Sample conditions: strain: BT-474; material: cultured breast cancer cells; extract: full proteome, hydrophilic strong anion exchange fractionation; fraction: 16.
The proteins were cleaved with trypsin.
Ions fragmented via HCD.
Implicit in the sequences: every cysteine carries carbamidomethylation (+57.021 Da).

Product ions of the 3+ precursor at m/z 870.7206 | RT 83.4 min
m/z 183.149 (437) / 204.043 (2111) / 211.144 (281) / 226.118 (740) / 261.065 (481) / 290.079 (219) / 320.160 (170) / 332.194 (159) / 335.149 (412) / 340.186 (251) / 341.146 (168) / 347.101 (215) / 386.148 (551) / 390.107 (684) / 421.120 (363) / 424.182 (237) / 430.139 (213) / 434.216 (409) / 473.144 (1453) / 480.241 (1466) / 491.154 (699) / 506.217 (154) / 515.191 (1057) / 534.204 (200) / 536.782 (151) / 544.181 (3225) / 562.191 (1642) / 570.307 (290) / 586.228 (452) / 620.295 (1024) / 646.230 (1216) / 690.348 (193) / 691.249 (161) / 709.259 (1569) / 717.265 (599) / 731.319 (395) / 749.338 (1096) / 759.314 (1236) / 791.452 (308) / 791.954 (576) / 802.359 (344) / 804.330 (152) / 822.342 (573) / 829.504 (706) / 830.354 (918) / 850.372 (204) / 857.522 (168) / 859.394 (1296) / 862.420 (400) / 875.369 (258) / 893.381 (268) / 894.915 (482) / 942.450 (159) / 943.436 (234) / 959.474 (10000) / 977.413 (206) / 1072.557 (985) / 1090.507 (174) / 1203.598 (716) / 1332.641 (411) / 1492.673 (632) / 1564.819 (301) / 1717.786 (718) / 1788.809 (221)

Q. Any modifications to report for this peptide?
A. Yes, record carbamylation on the N-terminus.

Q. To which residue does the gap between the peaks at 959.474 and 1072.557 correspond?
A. The two peaks differ by 113.083; this matches leucine or isoleucine (L/I), residue mass 113.084.

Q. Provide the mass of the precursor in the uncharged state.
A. The m/z less the proton mass (1.00728), all multiplied by 3, is 2609.140 Da.

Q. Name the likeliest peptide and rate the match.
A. [+43.0058]-CGETAFIAPQCEMIPIEWVCR (confidence 99%)

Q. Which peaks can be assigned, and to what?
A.
183.149 int IP-CO
204.043 b_1+
211.144 int IP
226.118 int PQ
261.065 b_2+
290.079 int CE
320.160 int TAF
332.194 int AFI
335.149 y_2+
340.186 int PIE
386.148 int PQC
390.107 b_3+
421.120 int CEM
434.216 y_3+
473.144 b_4-H2O+
480.241 y_7++
491.154 b_4+
515.191 int PQCE
534.204 int CEMI
536.782 y_8++
544.181 b_5-H2O+
562.191 b_5+
620.295 y_4+
646.230 int PQCEM
691.249 b_6-H2O+
709.259 b_6+
749.338 y_5+
759.314 int PQCEMI
802.359 y_12-NH3++
804.330 b_7-H2O+
822.342 b_7+
859.394 y_13++
862.420 y_6+
875.369 b_8-H2O+
893.381 b_8+
894.915 y_14++
942.450 y_7-NH3+
959.474 y_7+
1072.557 y_8+
1203.598 y_9+
1332.641 y_10+
1492.673 y_11+
1717.786 y_13+
1788.809 y_14+

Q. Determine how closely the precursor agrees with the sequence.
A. We calculate m/z 870.7251, so the error is -5.2 ppm.